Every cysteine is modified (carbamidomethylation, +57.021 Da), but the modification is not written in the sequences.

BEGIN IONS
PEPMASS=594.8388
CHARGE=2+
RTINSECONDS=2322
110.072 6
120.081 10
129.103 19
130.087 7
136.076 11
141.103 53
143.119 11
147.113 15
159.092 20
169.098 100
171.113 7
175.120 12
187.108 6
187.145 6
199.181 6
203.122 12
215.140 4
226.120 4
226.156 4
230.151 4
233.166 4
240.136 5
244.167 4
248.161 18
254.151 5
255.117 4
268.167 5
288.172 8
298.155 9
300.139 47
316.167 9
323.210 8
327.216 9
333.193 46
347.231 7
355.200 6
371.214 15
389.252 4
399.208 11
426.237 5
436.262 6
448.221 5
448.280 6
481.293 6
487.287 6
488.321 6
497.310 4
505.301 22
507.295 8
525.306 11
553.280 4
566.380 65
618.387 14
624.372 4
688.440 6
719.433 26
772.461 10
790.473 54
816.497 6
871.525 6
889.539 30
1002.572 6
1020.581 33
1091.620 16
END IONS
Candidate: PAMVATLGTVTK
Conf.: secure, 99%
Also possible: none
PTMs: none
Taxon: Homo sapiens
Measured neutral mass: 1187.663 Da
Residues whose order the peaks leave open: none
Ions assigned:
129.10: y1-H2O+
130.09: y1-NH3+
141.10: a2+
143.12: internal VA-CO
147.11: y1+
169.10: b2+
171.11: internal VA
187.15: internal TL-CO
215.14: internal TL
230.15: y2-H2O+
248.16: y2+
300.14: b3+
347.23: y3+
371.21: a4+
399.21: b4+
448.28: y4+
487.29: y5-H2O+
505.30: y5+
553.28: b6-H2O+
618.39: y6+
719.43: y7+
772.46: y8-H2O+
790.47: y8+
871.53: y9-H2O+
889.54: y9+
1002.57: y10-H2O+
1020.58: y10+
1091.62: y11+

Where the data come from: The analysed material came from Homo sapiens. Fragmentation type: HCD.